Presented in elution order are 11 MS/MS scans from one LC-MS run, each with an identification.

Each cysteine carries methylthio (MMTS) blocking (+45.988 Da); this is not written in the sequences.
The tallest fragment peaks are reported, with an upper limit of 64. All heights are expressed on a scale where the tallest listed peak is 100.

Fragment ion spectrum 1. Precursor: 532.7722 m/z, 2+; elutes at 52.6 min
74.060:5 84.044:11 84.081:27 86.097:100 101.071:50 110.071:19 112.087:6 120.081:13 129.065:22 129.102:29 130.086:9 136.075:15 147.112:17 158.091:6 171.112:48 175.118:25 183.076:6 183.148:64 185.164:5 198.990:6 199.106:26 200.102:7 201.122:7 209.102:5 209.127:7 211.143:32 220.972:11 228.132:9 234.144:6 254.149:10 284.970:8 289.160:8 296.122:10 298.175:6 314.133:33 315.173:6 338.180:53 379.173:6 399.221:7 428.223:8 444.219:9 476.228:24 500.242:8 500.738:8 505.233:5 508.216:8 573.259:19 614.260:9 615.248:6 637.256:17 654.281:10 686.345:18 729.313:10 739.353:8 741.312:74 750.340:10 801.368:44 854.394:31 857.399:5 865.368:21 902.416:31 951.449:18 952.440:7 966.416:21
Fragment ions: immonium L/I (86.10); immonium R-17 (112.09); immonium Y (136.08); y1-17 (158.09); y1 (175.12); a2 (183.15); internal IS (201.12); b2 (211.14); internal PIS (298.18); y2 (338.18); y8^2+ (476.23); y5-17 (637.26); y5 (654.28); y6 (741.31); y7 (854.39); y8 (951.45)
Rank 1: IPISSNDYR
Probability correct: 99%
Modifications: none
Elemental formula: C46H73N13O16
Calculated mass: 1063.5298 Da
Mass error: +0.0 ppm
Share of listed intensity explained: 42%

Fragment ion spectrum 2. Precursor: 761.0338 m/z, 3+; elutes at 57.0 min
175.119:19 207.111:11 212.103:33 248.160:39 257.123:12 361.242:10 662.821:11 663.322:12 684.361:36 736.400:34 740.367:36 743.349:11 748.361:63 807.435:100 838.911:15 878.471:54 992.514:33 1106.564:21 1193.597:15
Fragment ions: internal PN (212.10); y2 (248.16); internal NAA (257.12); y3 (361.24); b7-64 (684.36); y6 (736.40); b7 (748.36); y7 (807.44); y8 (878.47); y9 (992.51); y10 (1106.56); y11 (1193.60)
Rank 1: KKM(+15.99)DASAPNESNNAANNFLTK
Probability correct: 90%
Modifications: oxidation on M3
Elemental formula: C94H153N29O35S
Calculated mass: 2280.0805 Da
Mass error: -0.4 ppm
Share of listed intensity explained: 80%

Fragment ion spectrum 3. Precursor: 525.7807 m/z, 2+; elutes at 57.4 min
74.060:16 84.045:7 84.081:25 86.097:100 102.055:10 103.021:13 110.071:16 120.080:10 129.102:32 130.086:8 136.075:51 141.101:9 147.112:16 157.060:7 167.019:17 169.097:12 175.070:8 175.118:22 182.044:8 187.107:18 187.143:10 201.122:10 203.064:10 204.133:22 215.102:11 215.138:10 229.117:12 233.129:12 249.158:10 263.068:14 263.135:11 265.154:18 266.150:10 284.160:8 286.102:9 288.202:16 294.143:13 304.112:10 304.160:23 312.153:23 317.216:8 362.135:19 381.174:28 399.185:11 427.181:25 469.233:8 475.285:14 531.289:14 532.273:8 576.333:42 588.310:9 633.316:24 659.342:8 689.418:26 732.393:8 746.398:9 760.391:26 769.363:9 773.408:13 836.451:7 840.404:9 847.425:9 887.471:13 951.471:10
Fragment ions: immonium T (74.06); immonium K-17 (84.08); immonium L/I (86.10); y1-18 (129.10); y1-17 (130.09); y1 (147.11); a2 (187.11); y2 (204.13); b2 (215.10); y3 (317.22); b3 (362.14); y5 (475.29); y6 (576.33); y7 (689.42); y8 (836.45); b8 (847.43); y9 (951.47)
Rank 1: VDM(+15.99)ITGTLGK
Probability correct: 99%
Modifications: oxidation on M3
Elemental formula: C44H79N11O16S
Calculated mass: 1049.5427 Da
Mass error: +3.9 ppm
Share of listed intensity explained: 38%

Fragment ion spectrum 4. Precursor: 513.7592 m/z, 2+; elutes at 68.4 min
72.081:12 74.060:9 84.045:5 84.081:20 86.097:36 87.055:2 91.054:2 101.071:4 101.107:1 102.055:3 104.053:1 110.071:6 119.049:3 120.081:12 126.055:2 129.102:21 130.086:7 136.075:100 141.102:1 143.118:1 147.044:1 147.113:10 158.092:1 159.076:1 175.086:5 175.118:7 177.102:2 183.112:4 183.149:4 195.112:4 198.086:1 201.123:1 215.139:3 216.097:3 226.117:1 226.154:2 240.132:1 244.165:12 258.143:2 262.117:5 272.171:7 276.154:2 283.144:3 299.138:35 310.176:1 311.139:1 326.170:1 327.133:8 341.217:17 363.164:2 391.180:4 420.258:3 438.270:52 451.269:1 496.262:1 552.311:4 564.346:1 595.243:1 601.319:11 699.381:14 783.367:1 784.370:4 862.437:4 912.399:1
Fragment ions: immonium K-17 (84.08); immonium N (87.06); immonium K (101.11); immonium F (120.08); y1-18 (129.10); y1-17 (130.09); immonium Y (136.08); y1 (147.11); internal PP (195.11); y2-18 (226.15); y2 (244.17); internal FN (262.12); internal YF-28 (283.14); a2 (299.14); internal YF (311.14); b2 (327.13); y3 (341.22); y4-18 (420.26); y4 (438.27); y5 (552.31); y6 (699.38); y7 (862.44)
Rank 1: YYFNPPPK isolated at M+1
Probability correct: 90%
Could also be: (-17.03)-QVTNPIDEK - 5%
Modifications: none
Elemental formula: C52H68N10O12
Calculated mass: 1024.5018 Da
Share of listed intensity explained: 68%

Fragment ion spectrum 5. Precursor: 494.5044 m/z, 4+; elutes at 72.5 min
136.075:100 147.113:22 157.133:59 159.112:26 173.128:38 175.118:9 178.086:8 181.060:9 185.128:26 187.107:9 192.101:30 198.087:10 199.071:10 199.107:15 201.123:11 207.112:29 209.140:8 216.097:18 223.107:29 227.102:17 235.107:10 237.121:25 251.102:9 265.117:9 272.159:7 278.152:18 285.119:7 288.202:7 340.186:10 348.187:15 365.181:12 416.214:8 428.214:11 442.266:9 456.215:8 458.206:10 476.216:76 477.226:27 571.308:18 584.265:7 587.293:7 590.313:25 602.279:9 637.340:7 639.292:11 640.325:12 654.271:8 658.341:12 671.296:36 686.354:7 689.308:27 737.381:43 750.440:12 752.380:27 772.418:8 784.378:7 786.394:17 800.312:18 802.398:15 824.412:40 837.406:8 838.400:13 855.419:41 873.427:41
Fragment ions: immonium Y (136.08); y1 (175.12); a2 (237.12); b2 (265.12); y2 (288.20); y5-64 (637.34); y11^2+ (686.35)
Rank 1: YTPELVVNKTEM(+15.99)HELR
Probability correct: 90%
Modifications: oxidation on M12
Elemental formula: C86H139N23O28S
Calculated mass: 1973.9881 Da
Mass error: +0.2 ppm
Share of listed intensity explained: 13%
Probable second peptide in the scan: YSFLEGGSK [z=2] - y1 (147.11); b2 (251.10); y4 (348.19); y5 (477.23); y6 (590.31); y7 (737.38); y8 (824.41)

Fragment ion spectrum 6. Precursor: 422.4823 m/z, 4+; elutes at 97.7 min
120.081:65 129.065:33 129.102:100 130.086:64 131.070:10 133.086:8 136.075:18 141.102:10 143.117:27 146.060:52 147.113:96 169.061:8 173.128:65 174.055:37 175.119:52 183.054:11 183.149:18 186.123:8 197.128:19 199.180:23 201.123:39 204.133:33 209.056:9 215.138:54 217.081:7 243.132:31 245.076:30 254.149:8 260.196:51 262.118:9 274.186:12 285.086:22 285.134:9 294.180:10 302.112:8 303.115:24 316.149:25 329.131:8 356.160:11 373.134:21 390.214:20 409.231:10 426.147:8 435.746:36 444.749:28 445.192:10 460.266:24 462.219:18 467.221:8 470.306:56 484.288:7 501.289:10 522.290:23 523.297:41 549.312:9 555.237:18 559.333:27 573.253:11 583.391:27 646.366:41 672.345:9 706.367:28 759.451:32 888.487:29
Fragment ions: immonium F (120.08); y1-18 (129.10); y1-17 (130.09); y1 (147.11); a2 (173.13); b2 (201.12); b3 (316.15); internal DEQ (373.13); y7-18^2+ (435.75); y7^2+ (444.75); b4 (445.19); internal EISH (467.22); y8^2+ (501.29); b5-18 (555.24); y4 (559.33); b5 (573.25); y5 (646.37); y6 (759.45); y7 (888.49)
Rank 1: TVDEQLIEISHFKK
Probability correct: 99%
Modifications: none
Elemental formula: C76H123N19O24
Calculated mass: 1685.8988 Da
Mass error: +0.7 ppm
Share of listed intensity explained: 43%

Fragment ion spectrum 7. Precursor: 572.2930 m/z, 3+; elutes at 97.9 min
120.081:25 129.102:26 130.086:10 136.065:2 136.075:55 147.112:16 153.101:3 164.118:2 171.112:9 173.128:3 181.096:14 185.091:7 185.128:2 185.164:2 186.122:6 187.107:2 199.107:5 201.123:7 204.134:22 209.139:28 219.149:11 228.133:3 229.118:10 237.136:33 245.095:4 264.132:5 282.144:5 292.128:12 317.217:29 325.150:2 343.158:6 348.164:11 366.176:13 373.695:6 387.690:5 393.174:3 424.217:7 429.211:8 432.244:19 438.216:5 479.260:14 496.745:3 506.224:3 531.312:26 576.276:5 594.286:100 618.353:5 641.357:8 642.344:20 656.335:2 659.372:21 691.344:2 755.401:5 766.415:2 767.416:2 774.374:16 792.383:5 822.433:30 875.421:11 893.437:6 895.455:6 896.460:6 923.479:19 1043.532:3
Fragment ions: y1-18 (129.10); y1-17 (130.09); immonium Y (136.08); y1 (147.11); internal LG (171.11); internal PT-18 (181.10); y2-18 (186.12); y2-17 (187.11); internal PT (199.11); internal VE-28 (201.12); y2 (204.13); a2 (209.14); internal QV (228.13); internal VE (229.12); b2 (237.14); internal YQ-28 (264.13); internal YQ (292.13); y3 (317.22); internal QVD (343.16); b3-18 (348.16); b3 (366.18); b7-18^2+ (387.69); internal TYQ (393.17); y4 (432.24); b8-18^2+ (438.22); b4 (479.26); internal YQVD (506.22); y5 (531.31); b5-18 (576.28); b5 (594.29); y6-18 (641.36); y6-17 (642.34); y6 (659.37); b6 (691.34); b7-18 (774.37); b7 (792.38); y7 (822.43); b8-18 (875.42); b8 (893.44); y8 (923.48)
Rank 1: HVELDPTTYQVDLGK
Probability correct: 99%
Modifications: none
Elemental formula: C76H119N19O26
Calculated mass: 1713.8574 Da
Mass error: -0.1 ppm
Share of listed intensity explained: 84%

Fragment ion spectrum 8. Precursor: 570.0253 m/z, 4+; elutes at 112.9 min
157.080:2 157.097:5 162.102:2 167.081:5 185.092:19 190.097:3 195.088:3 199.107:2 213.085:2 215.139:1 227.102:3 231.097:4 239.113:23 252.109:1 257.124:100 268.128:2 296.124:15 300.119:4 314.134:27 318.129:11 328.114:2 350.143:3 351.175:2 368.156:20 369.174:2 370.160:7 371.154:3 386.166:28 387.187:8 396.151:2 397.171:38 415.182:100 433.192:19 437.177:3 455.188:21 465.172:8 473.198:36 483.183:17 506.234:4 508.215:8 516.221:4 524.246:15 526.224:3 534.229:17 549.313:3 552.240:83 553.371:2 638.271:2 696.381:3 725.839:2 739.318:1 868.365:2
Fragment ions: b2 (252.11); b3 (351.18); y7^2+ (370.16); y4-17 (433.19); b5 (549.31); y6 (638.27); b6 (696.38); y13^2+ (725.84); y7 (739.32); y8 (868.37)
Rank 1: NHVVVFMPEIDKETMGGSMR
Probability correct: 90%
Modifications: none
Elemental formula: C97H157N27O30S3
Calculated mass: 2276.0752 Da
Mass error: -1.4 ppm
Share of listed intensity explained: 6%

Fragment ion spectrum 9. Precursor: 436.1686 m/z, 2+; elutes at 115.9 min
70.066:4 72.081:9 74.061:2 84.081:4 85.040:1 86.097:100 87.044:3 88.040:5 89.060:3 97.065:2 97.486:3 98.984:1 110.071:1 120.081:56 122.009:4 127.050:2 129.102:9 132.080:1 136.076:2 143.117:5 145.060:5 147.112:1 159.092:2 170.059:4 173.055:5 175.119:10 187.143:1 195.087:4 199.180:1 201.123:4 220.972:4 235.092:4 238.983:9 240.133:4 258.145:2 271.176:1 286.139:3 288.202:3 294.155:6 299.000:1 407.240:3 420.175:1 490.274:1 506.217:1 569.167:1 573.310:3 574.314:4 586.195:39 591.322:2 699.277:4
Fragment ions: immonium L/I (86.10); a1 (88.04); a2 (145.06); b2 (173.06); y1 (175.12); a3 (258.15); y2-17 (271.18); b3 (286.14); y2 (288.20); internal CC (299.00); y3-17 (420.18); y4-17 (569.17); y4 (586.20); y5 (699.28)
Rank 1: DGLCCIR
Probability correct: 95%
Modifications: only the fixed ones
Elemental formula: C32H58N10O10S4
Calculated mass: 870.3220 Da
Mass error: +0.7 ppm
Share of listed intensity explained: 51%

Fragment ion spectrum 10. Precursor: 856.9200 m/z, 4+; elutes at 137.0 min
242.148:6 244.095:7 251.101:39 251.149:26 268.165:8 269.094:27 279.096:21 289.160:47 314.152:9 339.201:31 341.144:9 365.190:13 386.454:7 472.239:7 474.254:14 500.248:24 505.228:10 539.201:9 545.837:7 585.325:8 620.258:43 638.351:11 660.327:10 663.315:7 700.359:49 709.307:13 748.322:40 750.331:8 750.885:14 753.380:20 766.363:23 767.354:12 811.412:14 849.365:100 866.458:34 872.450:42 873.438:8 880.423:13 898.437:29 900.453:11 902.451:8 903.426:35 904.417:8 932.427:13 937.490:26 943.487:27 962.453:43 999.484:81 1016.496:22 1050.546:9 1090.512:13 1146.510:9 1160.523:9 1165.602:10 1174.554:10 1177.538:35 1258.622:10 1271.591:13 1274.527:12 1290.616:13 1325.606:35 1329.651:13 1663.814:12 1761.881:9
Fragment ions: b2 (251.15); y2 (289.16); internal PIQ (339.20); internal NEP (341.14); b3 (365.19); internal PSSSL (472.24); y4 (505.23); internal PSSSLL (585.33); y5 (620.26); b12^2+ (663.32); y6 (748.32); b7 (811.41); y7 (849.37); b8-18 (880.42); b8 (898.44); y8 (962.45); y19^2+ (1050.55); y9 (1090.51); y10-17 (1160.52); y10 (1177.54); y11 (1290.62); b12 (1325.61); b15 (1663.81); y16 (1761.88)
Rank 1: LHNPVSYSPSNEPIQPSSSLLSQLTQDTDNR
Probability correct: 99%
Modifications: none
Elemental formula: C145H230N42O54
Calculated mass: 3423.6543 Da
Mass error: -1.0 ppm
Share of listed intensity explained: 44%

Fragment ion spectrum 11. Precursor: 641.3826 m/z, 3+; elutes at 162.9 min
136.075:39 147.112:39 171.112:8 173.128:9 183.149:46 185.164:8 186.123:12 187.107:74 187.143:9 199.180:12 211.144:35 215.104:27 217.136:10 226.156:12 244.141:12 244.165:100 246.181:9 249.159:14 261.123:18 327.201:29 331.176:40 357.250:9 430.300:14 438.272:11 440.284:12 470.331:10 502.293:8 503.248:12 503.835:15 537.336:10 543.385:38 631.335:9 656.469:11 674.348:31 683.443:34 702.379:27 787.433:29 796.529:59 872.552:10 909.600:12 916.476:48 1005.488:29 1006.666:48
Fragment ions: immonium Y (136.08); y1 (147.11); internal VA (171.11); internal PL-28 (183.15); a2 (187.11); internal PL (211.14); b2 (215.10); y2-18 (226.16); y2 (244.17); internal PY (261.12); internal LNV (327.20); y3 (357.25); internal PLLN (438.27); internal LLNV (440.28); y4 (470.33); internal PYIE (503.25); y9^2+ (503.84); internal PLLNV (537.34); b6 (674.35); y6 (683.44); b7 (787.43); y7 (796.53); y8 (909.60); b8 (916.48); y9 (1006.67)
Rank 1: DVAKPYIEPLLNVLLPK
Probability correct: 99%
Modifications: none
Elemental formula: C92H152N20O24
Calculated mass: 1921.1288 Da
Mass error: -1.5 ppm
Share of listed intensity explained: 73%

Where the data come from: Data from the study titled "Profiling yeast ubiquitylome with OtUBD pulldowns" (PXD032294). The material is from Saccharomyces cerevisiae. The sample: material: whole cell lysate, affinity pulldown eluate; medium: YPD; time: mid-exponential phase. The proteins underwent trypsin digestion. Acquired on Q Exactive.